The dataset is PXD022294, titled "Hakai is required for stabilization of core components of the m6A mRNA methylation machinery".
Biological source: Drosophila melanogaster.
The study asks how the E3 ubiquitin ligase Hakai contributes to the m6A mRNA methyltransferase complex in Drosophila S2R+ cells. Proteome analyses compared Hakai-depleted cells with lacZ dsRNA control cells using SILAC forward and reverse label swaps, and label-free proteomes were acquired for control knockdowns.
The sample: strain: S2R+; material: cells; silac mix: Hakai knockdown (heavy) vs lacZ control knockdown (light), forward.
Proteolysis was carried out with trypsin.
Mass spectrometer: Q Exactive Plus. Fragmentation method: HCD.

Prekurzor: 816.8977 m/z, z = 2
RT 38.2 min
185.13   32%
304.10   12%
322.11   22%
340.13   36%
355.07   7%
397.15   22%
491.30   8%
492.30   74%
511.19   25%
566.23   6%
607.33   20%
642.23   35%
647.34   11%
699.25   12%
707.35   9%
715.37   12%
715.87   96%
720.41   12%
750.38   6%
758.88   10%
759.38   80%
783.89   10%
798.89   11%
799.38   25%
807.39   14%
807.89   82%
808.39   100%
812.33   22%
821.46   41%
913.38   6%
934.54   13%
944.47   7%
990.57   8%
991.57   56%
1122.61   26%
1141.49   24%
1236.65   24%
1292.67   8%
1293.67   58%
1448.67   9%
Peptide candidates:
- DSHGNMGLTIDGNK[Label:13C(6)15N(2)]R[Label:13C(6)15N(4)], 99%
Molecular formula: C52[13C]12H107N17[15N]6O24S; Calculated mass: 1631.7805 Da; Mass error: +0.2 ppm; Cleavages seen: 12 of 14; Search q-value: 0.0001; Species: Drosophila melanogaster; Precursor neutral mass: 1631.781 Da
Peak assignments: y1 at 185.13, y4 at 492.30, y5 at 607.33, y6 at 720.41, y7 at 821.46, y8 at 934.54, y9 at 991.57, y10 at 1122.61, y11 at 1236.65, y12 at 1293.67, y12^2+ at 647.34, y13^2+ at 715.87, y14^2+ at 759.38, b3 at 340.13, b4 at 397.15, b5 at 511.19, b6 at 642.23, b7 at 699.25, b8 at 812.33, b9 at 913.38, b11 at 1141.49, b14 at 1448.67, y13-NH3^2+ at 707.35, y14-H2O^2+ at 750.38, b3-H2O at 322.11, parent-H2O^2+ at 807.89, parent-NH3^2+ at 808.39